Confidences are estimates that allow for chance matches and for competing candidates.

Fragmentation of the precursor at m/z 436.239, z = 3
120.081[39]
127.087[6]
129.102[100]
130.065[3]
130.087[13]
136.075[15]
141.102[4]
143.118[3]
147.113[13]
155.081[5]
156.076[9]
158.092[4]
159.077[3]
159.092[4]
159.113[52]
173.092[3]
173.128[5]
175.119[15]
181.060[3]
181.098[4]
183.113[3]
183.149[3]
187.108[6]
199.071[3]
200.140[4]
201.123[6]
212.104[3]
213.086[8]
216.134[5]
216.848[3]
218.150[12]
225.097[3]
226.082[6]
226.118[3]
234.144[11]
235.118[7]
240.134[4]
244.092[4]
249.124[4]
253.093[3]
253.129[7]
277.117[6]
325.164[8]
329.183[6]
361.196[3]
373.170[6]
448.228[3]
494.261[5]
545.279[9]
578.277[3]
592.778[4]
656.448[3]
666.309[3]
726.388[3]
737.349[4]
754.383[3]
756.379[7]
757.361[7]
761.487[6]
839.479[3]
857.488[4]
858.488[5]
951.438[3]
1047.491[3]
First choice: VKKVDAGDFEAK
Probability: 0.99
Explained intensity: 43%; Cleavages seen: 6 of 11; Residues the ladder does not order: V1-K3, V4-D5, G7-D8, F9-E10
Identified fragments:
| m/z | ion |
|---|---|
| 120.081 | immonium F |
| 129.102 | y1-H2O |
| 130.087 | y1-NH3 |
| 147.113 | y1 |
| 200.140 | y2-H2O |
| 201.123 | y2-NH3 |
| 218.150 | y2 |
| 244.092 | int(DAG) |
| 329.183 | y3-H2O |
| 494.261 | y4 |
| 545.279 | b10++ |
| 666.309 | y6 |
| 737.349 | y7 |
| 951.438 | y9 |

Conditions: Conditions of this sample: material: conidial surface peptides (trypsin shaving); medium: potato dextrose agar. Proteolytic enzyme: trypsin. These spectra were measured on Q Exactive HF.